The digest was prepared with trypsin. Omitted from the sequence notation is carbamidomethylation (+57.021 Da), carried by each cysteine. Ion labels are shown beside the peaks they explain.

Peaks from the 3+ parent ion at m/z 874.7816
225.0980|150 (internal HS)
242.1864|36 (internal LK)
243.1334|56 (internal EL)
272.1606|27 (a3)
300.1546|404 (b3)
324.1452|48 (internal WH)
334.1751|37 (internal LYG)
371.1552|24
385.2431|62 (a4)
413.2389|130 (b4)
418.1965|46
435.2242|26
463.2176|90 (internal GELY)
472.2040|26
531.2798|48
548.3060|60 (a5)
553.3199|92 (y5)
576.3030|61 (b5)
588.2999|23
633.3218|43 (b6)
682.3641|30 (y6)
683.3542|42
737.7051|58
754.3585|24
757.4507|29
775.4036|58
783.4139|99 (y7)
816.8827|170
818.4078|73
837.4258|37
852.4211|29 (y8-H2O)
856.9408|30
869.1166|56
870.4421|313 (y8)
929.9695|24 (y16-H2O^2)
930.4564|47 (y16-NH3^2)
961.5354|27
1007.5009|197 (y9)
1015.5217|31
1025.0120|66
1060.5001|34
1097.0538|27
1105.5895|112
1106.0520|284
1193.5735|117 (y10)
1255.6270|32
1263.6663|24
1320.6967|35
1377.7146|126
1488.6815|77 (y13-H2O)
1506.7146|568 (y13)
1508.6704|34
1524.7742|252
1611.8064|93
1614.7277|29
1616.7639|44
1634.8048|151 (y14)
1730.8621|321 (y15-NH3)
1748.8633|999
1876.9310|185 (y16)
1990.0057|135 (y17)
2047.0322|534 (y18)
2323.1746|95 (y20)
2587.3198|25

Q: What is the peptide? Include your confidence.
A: LGELYGLELKPSEWHSTEGHALR, confident, 99%

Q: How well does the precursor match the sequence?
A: m/z calculated: 874.7819. Resulting error: -0.3 ppm.

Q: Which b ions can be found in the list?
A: b3, b4, b5 and b6.